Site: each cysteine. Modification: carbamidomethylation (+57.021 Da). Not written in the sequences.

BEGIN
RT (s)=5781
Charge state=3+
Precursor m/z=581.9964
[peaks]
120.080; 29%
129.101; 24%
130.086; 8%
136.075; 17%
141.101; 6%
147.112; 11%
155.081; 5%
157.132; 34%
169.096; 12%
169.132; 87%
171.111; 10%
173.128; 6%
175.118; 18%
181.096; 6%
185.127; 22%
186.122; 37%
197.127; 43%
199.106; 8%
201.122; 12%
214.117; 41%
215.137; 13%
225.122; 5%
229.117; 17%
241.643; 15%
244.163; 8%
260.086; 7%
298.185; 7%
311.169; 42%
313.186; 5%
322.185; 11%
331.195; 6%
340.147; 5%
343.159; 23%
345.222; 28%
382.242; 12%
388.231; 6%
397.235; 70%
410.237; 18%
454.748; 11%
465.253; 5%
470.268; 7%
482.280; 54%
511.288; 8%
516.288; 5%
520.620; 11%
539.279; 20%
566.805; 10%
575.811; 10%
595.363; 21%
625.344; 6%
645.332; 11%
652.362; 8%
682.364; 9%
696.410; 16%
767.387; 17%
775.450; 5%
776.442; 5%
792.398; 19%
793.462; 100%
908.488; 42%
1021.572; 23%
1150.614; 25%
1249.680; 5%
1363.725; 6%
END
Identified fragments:
  175.118 y1 +R
  696.410 y6
  793.462 y7 +P
  397.235 y7^2
  201.122 b2 +LS
  775.450 y7-H2O
  776.442 y7-NH3
  388.231 y7-H2O^2
  173.128 a2
  322.185 internal HAL
  516.288 internal PIPHA
Best match: LSKDPEAPIPHALSLR [high]
Mods: none
Theoretical neutral mass: 1742.9679 Da
Mass error: -0.3 ppm
Backbone bonds with an ion: 4 of 15
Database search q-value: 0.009

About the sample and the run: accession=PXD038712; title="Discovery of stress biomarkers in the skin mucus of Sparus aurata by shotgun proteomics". Sample organism: Sparus aurata. Sample conditions: material: skin mucus; treatment: hypoxia. Peptides were generated by digestion with trypsin. The data come from Q Exactive.